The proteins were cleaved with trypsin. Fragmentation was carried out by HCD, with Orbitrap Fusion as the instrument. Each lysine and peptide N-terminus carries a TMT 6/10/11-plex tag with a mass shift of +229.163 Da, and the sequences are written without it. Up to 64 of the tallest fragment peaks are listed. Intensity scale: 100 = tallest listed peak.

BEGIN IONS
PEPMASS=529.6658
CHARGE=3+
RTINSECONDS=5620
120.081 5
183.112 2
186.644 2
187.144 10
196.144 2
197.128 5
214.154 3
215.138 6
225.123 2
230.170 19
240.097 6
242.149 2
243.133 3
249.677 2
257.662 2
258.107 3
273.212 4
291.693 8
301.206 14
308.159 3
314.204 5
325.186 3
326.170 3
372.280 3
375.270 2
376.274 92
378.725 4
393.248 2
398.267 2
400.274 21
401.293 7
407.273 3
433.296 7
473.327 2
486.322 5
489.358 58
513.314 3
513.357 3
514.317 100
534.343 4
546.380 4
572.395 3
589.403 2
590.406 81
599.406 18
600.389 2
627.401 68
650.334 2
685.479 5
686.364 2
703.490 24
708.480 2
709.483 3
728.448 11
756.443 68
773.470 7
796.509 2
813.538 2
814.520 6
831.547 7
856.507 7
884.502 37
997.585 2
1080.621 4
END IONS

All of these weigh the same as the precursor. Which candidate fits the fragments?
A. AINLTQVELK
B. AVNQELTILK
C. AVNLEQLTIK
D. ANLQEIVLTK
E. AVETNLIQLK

C - AVNLEQLTIK. Matched b and y ion counts: 3 for A, 7 for B, 12 for C, 4 for D and 4 for E.

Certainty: firm
Assigned peaks:
internal LT-28: 187.144
internal LT-18: 197.128
internal QL-28: 214.154
internal LT: 215.138
internal LE-18: 225.123
cleaved tag: 230.170
internal EQ-18: 240.097
internal QL: 242.149
internal LE: 243.133
internal EQ: 258.107
a1: 273.212
b1: 301.206
a2: 372.280
y1: 376.274
b2: 400.274
y5-18^2: 407.273
a3: 486.322
y2: 489.358
b3: 514.317
y3-18: 572.395
y3: 590.406
a4: 599.406
b4: 627.401
y4-18: 685.479
y4: 703.490
a5: 728.448
b5: 756.443
y5-18: 813.538
y5-17: 814.520
y5: 831.547
a6: 856.507
b6: 884.502
b7: 997.585
b8-18: 1080.621